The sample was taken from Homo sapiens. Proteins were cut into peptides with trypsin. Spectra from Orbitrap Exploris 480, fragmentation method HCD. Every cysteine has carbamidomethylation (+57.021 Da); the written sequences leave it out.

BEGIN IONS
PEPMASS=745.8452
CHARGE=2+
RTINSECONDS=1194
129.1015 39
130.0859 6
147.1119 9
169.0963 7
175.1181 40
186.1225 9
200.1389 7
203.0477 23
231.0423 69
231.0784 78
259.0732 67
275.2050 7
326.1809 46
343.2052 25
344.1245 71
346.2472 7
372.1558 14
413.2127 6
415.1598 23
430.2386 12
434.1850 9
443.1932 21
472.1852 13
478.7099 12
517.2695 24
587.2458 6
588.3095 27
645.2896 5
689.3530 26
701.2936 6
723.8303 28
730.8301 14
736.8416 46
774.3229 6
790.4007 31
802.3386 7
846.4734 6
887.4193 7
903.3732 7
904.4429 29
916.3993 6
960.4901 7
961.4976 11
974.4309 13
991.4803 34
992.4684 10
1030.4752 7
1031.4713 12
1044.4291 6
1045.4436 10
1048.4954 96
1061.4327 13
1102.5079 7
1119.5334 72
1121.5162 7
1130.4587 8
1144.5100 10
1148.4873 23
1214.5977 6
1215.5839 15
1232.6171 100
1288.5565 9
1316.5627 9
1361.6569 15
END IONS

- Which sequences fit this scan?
  1) M(+15.99)E(-18.01)LAGSNTTASSPAR: 90%

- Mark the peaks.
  {"int. PA": 169.10, "y1": 175.12, "a2": 231.08, "b2": 259.07, "y3-NH3": 326.18, "y3": 343.21, "b3": 372.16, "y4-NH3": 413.21, "y4": 430.24, "b4": 443.19, "y5": 517.27, "b6": 587.25, "y6": 588.31, "y7": 689.35, "b7": 701.29, "prec-H2O 2+": 736.84, "y8": 790.40, "b8": 802.34, "y9-NH3": 887.42, "y9": 904.44, "y10": 991.48, "y11-NH3": 1031.47, "b11-NH3": 1044.43, "y11": 1048.50, "y12-NH3": 1102.51, "y12": 1119.53, "b12": 1148.49, "y13-H2O": 1214.60, "y13-NH3": 1215.58, "y13": 1232.62, "b14": 1316.56}

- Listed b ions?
  b2, b3, b4, b6, b7, b8, b12 and b14.

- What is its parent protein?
  Bromodomain adjacent to zinc finger domain protein 2A (BAZ2A, Q9UIF9), residues 1173 to 1187.

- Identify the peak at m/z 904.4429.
  The identity of the m/z 904.4429 peak is y9: the last 9 residues (NTTASSPAR), charge 1+.

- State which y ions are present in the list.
  y1, y3, y4, y5, y6, y7, y8, y9, y10, y11, y12 and y13.